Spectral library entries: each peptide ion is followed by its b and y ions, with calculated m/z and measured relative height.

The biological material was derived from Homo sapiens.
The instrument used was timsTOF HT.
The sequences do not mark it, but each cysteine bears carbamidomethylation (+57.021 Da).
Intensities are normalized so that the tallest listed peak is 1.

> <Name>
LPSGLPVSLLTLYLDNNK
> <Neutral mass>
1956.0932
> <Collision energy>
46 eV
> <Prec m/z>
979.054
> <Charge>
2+
|peak|Mass|Intensity|label|
|:-:|:-:|:-:|:-:|
|1|211.144|0.13|b2|
|2|261.156|0.22|y2|
|3|298.176|0.14|b3|
|4|355.198|0.45|b4|
|5|375.199|0.19|y3|
|6|468.282|1.00|b5|
|7|490.226|0.27|y4|
|8|565.334|0.10|b6|
|9|603.310|0.20|y5|
|10|664.403|0.24|b7|
|11|751.435|0.09|b8|
|12|766.373|0.20|y6|
|13|864.519|0.12|b9|
|14|879.457|0.16|y7|
|15|977.603|0.07|b10|
|16|980.505|0.17|y8|
|17|1078.651|0.07|b11|
|18|1093.589|0.14|y9|
|19|1191.735|0.06|b12|
|20|1206.673|0.11|y10|
|21|1293.705|0.10|y11|
|22|1354.798|0.04|b13|
|23|1392.773|0.10|y12|
|24|1489.826|0.06|y13|
|25|1602.910|0.07|y14|
|26|1659.932|0.10|y15|
//

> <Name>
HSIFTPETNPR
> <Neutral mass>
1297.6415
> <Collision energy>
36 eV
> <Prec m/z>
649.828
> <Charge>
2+
|peak|Mass|Intensity|label|
|:-:|:-:|:-:|:-:|
|1|225.098|0.16|b2|
|2|272.172|0.09|y2|
|3|338.182|0.20|b3|
|4|386.215|0.08|y3|
|5|485.251|0.33|b4|
|6|487.262|0.36|y4|
|7|586.298|0.42|b5|
|8|616.305|0.14|y5|
|9|683.351|0.11|b6|
|10|713.358|1.00|y6|
|11|812.394|0.27|b7|
|12|814.405|0.94|y7|
|13|913.441|0.12|b8|
|14|961.474|0.45|y8|
|15|1027.484|0.08|b9|
|16|1074.558|0.57|y9|
|17|1161.590|0.63|y10|
//

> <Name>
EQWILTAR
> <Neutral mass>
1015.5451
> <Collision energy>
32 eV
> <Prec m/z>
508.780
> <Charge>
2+
|peak|Mass|Intensity|label|
|:-:|:-:|:-:|:-:|
|1|347.204|0.61|y3|
|2|444.188|0.62|b3|
|3|460.288|0.88|y4|
|4|573.372|0.39|y5|
|5|670.356|0.26|b5|
|6|759.451|1.00|y6|
//

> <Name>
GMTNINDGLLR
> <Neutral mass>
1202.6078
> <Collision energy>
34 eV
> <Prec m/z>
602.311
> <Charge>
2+
|peak|Mass|Intensity|label|
|:-:|:-:|:-:|:-:|
|1|288.203|0.63|y2|
|2|290.117|0.57|b3|
|3|401.287|0.67|y3|
|4|404.160|0.59|b4|
|5|458.309|0.93|y4|
|6|517.244|0.95|b5|
|7|573.336|0.41|y5|
|8|687.378|1.00|y6|
|9|746.314|0.85|b7|
|10|800.462|0.72|y7|
|11|914.505|0.90|y8|
|12|1015.553|0.89|y9|
//